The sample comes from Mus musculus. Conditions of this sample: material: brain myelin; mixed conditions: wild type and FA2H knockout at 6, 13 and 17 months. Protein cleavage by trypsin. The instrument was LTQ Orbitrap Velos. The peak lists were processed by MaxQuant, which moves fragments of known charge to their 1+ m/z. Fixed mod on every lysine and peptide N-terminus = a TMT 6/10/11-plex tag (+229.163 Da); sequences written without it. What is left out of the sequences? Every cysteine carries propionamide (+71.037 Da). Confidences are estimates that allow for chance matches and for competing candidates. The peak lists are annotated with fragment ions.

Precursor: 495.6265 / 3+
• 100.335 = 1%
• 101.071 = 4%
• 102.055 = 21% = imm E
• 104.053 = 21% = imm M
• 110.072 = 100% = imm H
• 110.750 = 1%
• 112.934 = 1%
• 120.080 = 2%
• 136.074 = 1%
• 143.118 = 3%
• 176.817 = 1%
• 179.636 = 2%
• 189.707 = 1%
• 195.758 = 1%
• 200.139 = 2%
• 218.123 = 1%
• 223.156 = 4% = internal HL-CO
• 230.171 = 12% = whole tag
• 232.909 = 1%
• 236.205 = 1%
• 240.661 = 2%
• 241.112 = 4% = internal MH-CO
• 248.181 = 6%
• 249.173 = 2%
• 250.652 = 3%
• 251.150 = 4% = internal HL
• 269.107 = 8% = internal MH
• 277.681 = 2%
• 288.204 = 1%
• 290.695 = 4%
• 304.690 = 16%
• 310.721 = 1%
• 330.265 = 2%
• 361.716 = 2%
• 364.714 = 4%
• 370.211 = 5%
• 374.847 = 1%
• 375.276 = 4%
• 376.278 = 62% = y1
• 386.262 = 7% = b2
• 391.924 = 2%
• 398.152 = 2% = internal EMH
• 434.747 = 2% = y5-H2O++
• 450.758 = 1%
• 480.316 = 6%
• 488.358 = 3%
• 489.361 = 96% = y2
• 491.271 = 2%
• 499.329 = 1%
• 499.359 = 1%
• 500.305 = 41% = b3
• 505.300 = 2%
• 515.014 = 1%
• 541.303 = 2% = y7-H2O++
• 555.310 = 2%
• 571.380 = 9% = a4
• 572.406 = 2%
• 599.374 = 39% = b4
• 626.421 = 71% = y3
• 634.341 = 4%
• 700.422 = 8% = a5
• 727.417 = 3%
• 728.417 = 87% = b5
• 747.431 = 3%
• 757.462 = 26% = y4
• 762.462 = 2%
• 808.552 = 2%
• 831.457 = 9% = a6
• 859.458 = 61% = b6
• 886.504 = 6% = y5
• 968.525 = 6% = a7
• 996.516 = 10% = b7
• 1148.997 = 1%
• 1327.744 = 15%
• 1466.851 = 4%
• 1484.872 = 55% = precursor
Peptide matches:
#1 GVNVEMHLK (99%)
Mods: only the fixed ones
Error: -0.7 ppm
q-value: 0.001
Source protein: Gap junction alpha-1 protein (Gja1, P23242)
Peptide ends: one end was not made by the enzyme
Stretches of unproven order: G1-V2